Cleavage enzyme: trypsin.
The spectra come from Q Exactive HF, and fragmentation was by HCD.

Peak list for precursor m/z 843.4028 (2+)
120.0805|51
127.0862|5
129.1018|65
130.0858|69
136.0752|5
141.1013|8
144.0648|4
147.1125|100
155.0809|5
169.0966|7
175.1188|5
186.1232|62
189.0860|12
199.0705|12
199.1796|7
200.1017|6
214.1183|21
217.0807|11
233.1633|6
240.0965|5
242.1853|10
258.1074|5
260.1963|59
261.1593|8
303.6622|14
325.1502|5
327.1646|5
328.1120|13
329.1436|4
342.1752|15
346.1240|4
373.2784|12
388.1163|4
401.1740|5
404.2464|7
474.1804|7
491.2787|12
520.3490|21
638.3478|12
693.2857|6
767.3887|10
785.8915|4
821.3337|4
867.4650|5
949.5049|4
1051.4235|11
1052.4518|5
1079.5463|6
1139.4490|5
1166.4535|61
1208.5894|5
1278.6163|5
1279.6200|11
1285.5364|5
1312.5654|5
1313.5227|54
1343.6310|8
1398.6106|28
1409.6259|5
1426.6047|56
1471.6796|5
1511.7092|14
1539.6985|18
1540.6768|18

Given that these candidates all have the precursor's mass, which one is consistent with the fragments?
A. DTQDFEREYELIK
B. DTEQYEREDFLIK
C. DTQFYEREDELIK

The answer is B. How many b and y ions does each candidate match? 8 for A, 13 for B and 8 for C.

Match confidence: near certain
Peak annotations: 120.0805 = imm F; 129.1018 = y1-H2O; 130.0858 = y1-NH3; 136.0752 = imm Y; 147.1125 = y1; 189.0860 = a2; 199.0705 = b2-H2O; 217.0807 = b2; 233.1633 = internal FL-CO; 240.0965 = internal EQ-H2O; 242.1853 = y2-H2O; 258.1074 = internal EQ; 260.1963 = y2; 261.1593 = internal FL; 328.1120 = b3-H2O; 346.1240 = b3; 373.2784 = y3; 401.1740 = internal RED; 474.1804 = b4; 520.3490 = y4; 785.8915 = y12^2; 1051.4235 = b8; 1166.4535 = b9; 1285.5364 = a10; 1313.5227 = b10; 1398.6106 = a11; 1426.6047 = b11; 1539.6985 = b12